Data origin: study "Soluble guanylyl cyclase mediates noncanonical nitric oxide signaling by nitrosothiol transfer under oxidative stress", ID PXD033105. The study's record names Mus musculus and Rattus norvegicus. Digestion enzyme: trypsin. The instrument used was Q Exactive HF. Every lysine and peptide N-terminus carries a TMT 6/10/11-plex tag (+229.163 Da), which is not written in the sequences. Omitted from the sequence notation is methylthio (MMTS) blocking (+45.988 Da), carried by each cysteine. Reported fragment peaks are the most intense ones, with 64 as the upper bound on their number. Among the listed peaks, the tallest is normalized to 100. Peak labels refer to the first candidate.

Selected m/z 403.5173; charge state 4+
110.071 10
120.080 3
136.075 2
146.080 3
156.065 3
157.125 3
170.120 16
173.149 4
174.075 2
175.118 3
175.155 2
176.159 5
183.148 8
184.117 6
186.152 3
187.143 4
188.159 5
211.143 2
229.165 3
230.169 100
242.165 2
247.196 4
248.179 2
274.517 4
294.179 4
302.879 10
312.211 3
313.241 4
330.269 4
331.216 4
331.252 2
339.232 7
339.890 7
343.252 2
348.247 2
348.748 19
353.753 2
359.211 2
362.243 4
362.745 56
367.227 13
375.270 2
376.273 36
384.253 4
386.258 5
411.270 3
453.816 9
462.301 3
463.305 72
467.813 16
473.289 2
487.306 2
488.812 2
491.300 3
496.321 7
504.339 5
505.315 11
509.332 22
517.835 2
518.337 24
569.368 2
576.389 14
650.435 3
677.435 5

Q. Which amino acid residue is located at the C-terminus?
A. K = lysine.

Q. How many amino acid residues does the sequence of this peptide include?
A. Residue count: 8.

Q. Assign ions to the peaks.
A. 230.17 (intact tag); 463.31 (y2+); 362.75 (b2++); 376.27 (y1+); 518.34 (b5++); 509.33 (b5-H2O++); 467.81 (b4++); 576.39 (y3+); 367.23 (b1+); 110.07 (immonium H); 183.15 (internal PI-CO); 339.23 (a1+); 184.12 (b1++); 677.44 (y4+); 274.52 (b3+++); 411.27 (b3++); 312.21 (b4+++); 242.17 (b2+++); 211.14 (internal PI)

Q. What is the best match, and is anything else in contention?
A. HKPITISK
Confidence: secure

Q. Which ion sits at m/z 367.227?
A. The m/z 367.227 peak is b1+, meaning the first residue (H), charge 1+.

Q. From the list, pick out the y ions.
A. y1, y2, y3 and y4.